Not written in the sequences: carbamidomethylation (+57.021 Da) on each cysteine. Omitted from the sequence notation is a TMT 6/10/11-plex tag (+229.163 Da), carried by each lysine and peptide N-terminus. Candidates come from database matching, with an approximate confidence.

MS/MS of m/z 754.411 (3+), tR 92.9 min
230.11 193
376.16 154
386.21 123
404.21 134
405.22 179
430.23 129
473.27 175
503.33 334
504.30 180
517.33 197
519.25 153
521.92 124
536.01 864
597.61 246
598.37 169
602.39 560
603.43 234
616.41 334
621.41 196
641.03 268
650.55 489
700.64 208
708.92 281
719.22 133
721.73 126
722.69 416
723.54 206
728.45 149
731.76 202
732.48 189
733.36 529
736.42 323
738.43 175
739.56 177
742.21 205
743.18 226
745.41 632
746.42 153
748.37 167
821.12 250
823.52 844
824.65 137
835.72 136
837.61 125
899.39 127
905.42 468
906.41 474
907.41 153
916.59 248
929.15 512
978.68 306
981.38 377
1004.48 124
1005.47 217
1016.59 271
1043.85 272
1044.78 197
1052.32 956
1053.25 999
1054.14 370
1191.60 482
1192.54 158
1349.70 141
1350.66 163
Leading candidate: AESVPKPLGSSESEVMR
Assignment confidence: 0.99
Theoretical neutral mass: 2260.2139 Da
Share of listed intensity explained: 30%
Backbone bonds with an ion: 9 of 16
What each peak is: 405.22: y3 | 430.23: b2 | 517.33: b3 | 536.01: b6^2+ | 616.41: b4 | 621.41: y5 | 641.03: b8^2+ | 821.12: b12^2+ | 823.52: y13^2+ | 837.61: y7 | 916.59: y15^2+ | 929.15: b14^2+ | 978.68: b15^2+ | 981.38: y9 or y16^2+ | 1191.60: y11 | 1192.54: y11 isotope

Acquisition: The sample was prepared from Homo sapiens. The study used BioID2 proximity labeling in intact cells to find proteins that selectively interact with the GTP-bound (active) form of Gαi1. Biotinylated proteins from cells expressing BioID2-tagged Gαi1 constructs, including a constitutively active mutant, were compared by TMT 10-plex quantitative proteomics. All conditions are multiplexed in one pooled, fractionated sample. The digestion used trypsin. The instrument was Orbitrap Fusion, and the fragmentation method was CID. Fragment m/z values are accurate only to about 0.5.